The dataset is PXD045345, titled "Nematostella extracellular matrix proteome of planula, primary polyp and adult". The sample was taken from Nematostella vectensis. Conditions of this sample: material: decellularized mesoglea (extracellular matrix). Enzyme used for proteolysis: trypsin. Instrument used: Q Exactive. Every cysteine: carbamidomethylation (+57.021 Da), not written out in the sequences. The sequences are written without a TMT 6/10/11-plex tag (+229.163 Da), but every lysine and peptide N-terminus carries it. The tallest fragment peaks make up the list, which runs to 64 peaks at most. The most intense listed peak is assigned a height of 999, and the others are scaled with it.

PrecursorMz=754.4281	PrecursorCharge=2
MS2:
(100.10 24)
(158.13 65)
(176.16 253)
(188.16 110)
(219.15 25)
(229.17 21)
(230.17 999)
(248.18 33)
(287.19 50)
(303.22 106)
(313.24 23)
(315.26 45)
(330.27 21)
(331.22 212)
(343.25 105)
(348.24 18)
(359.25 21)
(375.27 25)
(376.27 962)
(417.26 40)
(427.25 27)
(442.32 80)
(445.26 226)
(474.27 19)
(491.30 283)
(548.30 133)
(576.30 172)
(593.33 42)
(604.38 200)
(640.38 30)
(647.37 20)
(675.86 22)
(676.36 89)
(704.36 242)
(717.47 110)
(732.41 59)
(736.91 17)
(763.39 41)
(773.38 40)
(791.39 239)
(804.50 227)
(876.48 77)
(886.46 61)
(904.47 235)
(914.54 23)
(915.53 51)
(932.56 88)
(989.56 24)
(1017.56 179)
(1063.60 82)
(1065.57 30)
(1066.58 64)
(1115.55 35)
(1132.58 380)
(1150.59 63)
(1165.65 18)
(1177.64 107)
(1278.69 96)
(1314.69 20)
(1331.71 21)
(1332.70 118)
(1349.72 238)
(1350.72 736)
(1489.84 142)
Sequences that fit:
#1 TNMQSLIDK: 0.99
Modifications: only the fixed ones; Molecular formula: C59[13C]8H116N14[15N]2O20S; Calculated mass: 1506.8482 Da; Precursor error: -4.3 ppm; Explained intensity: 69%; Cleavages seen: 8 of 8; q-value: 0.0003; Protein match: Septin (NEMVEDRAFT_v1g169560, A7SE59); Protein positions: 283-291; Species: Nematostella vectensis; Neutral mass: 1506.842 Da; Order taken from the database: none
Peak identities: whole tag 230.17, a1 303.22, b1 331.22, y1-NH3 359.25, y1 376.27, a2 417.26, b2-H2O 427.25, b2 445.26, y2-NH3 474.27, y2 491.30, a3 548.30, b3 576.30, y3 604.38, a4 676.36, b4 704.36, y4 717.47, a5 763.39, b5-H2O 773.38, b5 791.39, y5 804.50, a6 876.48, b6-H2O 886.46, b6 904.47, y6-H2O 914.54, y6-NH3 915.53, y6 932.56, a7 989.56, b7 1017.56, y7 1063.60, b8-NH3 1115.55, b8 1132.58, y8 1177.64